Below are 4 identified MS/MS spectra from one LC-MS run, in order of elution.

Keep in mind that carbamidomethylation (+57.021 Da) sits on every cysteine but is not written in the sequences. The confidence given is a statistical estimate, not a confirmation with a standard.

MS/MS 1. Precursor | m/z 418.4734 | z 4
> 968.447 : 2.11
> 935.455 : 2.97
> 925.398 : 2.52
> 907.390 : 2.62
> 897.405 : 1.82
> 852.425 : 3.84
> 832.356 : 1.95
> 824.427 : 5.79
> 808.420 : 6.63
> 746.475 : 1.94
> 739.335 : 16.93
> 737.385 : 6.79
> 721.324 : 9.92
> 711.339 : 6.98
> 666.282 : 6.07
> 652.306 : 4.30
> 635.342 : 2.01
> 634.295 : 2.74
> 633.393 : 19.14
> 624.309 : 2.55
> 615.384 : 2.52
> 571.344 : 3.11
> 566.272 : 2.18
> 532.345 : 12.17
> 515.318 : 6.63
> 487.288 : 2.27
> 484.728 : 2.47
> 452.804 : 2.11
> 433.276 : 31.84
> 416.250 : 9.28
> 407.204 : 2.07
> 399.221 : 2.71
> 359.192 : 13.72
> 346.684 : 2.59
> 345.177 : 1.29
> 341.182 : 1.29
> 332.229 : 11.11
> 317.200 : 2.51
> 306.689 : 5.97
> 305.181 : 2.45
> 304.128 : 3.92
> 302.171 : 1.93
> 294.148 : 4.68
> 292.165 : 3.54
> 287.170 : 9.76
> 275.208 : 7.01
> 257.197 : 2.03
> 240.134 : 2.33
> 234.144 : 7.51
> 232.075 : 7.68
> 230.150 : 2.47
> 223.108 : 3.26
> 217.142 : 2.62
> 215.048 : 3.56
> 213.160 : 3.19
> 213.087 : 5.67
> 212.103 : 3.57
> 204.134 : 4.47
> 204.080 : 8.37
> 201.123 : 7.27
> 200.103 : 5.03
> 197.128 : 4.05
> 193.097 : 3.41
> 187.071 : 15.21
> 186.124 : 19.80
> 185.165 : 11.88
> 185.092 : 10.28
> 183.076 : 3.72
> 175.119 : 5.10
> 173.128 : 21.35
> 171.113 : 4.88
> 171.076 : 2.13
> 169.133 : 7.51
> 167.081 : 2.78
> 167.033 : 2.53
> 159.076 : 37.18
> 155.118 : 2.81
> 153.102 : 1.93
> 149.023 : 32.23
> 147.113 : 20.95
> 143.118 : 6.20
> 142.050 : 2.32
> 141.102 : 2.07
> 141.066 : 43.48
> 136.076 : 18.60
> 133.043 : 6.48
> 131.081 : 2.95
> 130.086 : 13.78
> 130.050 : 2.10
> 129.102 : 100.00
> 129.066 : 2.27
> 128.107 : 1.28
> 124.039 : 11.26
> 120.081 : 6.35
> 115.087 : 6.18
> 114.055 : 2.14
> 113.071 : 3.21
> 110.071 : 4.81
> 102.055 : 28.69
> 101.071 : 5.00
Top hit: GESYRGTSSITVTGKK [high, 99%]
Mass error: +0.6 ppm
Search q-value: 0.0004
Fragment ions:
  147.113 y1
  275.208 y2
  332.229 y3
  433.276 y4
  217.142 y4^2+
  532.345 y5
  633.393 y6
  317.200 y6^2+
  746.475 y7
  187.071 b2
  925.398 b9
  129.102 y1-H2O
  130.086 y1-NH3
  257.197 y2-H2O
  416.250 y4-NH3
  515.318 y5-NH3
  615.384 y6-H2O
  907.390 b9-H2O
  159.076 a2
  897.405 a9
  287.170 TGK internal
  302.171 SIT internal
  359.192 TVTG internal
  407.204 SYR internal
  102.055 immonium E
  136.076 immonium Y

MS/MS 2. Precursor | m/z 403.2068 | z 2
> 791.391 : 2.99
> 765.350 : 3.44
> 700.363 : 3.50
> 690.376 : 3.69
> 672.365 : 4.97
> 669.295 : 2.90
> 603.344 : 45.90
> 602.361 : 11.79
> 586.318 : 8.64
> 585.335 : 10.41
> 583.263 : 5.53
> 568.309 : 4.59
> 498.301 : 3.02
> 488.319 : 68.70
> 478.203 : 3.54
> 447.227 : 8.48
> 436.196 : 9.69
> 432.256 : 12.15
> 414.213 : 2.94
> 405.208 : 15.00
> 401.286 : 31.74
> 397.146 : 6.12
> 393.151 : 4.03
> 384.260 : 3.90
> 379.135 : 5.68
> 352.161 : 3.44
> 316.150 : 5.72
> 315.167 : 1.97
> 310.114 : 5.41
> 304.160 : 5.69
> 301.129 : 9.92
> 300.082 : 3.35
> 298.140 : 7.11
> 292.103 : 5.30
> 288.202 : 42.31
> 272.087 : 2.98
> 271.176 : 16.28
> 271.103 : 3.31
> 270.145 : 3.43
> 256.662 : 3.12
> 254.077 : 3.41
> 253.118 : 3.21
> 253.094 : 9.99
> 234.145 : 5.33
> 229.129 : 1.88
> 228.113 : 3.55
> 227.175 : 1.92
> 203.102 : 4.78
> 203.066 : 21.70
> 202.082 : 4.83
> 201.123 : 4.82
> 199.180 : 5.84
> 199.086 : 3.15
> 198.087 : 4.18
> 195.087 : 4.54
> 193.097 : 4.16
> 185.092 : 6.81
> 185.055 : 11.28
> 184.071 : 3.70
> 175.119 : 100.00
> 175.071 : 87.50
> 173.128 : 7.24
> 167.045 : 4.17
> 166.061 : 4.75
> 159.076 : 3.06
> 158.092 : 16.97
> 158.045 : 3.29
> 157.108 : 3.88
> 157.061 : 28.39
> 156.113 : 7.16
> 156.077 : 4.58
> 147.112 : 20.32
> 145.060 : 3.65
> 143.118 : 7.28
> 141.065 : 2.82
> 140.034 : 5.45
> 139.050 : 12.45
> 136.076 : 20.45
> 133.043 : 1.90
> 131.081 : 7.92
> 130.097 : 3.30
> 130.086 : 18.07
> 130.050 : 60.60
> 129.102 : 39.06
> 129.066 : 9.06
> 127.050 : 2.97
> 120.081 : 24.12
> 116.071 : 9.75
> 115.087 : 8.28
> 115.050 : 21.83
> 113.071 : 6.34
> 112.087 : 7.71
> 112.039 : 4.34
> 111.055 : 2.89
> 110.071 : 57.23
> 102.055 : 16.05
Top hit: DSIVSER [fairly high, 85%]
Mass error: +1.6 ppm
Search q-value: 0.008
Fragment ions:
  175.119 y1
  304.160 y2
  603.344 y5
  690.376 y6
  203.066 b2
  316.150 b3
  157.108 y1-H2O
  158.092 y1-NH3
  585.335 y5-H2O
  586.318 y5-NH3
  672.365 y6-H2O
  185.055 b2-H2O
  298.140 b3-H2O
  175.071 a2
  102.055 immonium E
  112.087 immonium R-NH3

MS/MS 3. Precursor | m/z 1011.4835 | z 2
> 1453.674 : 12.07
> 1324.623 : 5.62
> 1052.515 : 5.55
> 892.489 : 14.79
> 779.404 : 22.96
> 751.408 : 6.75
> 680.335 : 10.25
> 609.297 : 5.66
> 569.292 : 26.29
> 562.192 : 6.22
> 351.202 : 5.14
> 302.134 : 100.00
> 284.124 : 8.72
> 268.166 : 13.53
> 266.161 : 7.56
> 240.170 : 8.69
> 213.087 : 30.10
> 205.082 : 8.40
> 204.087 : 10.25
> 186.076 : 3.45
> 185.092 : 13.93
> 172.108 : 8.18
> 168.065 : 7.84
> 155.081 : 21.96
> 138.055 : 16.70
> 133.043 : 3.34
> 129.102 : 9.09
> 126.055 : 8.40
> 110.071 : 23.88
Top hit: HKEDVAVICSGQEPGLPDA [high, 99%]
Mass error: +0.0 ppm
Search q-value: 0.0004
Fragment ions:
  205.082 y2
  302.134 y3
  569.292 y6
  266.161 b2
  609.297 b5
  680.335 b6
  779.404 b7
  892.489 b8
  1052.515 b9
  1324.623 b12
  1453.674 b13
  284.124 y3-H2O
  751.408 a7
  155.081 PG internal
  185.092 PD-CO internal
  213.087 PD internal
  268.166 PGL internal
  110.071 immonium H
  133.043 immonium C(cam)

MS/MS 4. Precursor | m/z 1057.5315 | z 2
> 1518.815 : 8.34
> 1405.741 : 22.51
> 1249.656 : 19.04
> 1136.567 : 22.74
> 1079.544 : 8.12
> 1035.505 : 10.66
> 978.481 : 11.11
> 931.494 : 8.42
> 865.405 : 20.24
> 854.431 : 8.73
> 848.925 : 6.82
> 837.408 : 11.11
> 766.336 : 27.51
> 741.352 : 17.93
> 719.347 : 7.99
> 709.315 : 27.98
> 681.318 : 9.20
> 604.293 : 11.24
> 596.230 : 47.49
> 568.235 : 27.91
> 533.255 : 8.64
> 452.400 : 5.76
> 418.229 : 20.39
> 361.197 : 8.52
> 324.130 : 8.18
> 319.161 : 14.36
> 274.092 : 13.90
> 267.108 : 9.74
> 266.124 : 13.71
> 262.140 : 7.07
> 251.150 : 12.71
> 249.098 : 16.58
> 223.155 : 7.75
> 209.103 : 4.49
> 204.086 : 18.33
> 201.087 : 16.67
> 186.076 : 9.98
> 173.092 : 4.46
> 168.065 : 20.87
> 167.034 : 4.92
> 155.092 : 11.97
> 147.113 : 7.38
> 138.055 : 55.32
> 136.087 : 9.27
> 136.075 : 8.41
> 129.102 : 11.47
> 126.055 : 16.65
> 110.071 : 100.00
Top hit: AEEEHLGVLGPQLHADVGDK [high, 99%]
Mass error: +2.1 ppm
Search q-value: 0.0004
Fragment ions:
  147.113 y1
  262.140 y2
  319.161 y3
  418.229 y4
  533.255 y5
  604.293 y6
  741.352 y7
  854.431 y8
  1079.544 y10
  1136.567 y11
  1249.656 y12
  1405.741 y14
  1518.815 y15
  201.087 b2
  596.230 b5
  709.315 b6
  766.336 b7
  865.405 b8
  978.481 b9
  1035.505 b10
  848.925 b16^2+
  129.102 y1-H2O
  837.408 y8-NH3
  173.092 a2
  568.235 a5
  681.318 a6
  209.103 HA internal
  223.155 HL-CO internal
  249.098 EH-H2O internal
  251.150 HL internal
  267.108 EH internal
  324.130 HAD internal
  110.071 immonium H

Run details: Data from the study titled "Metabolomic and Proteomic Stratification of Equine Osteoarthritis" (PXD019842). Derived from Equus caballus. Sample details: material: synovial fluid; extract: ProteoMiner depleted. The digestion used trypsin. The data come from Q Exactive.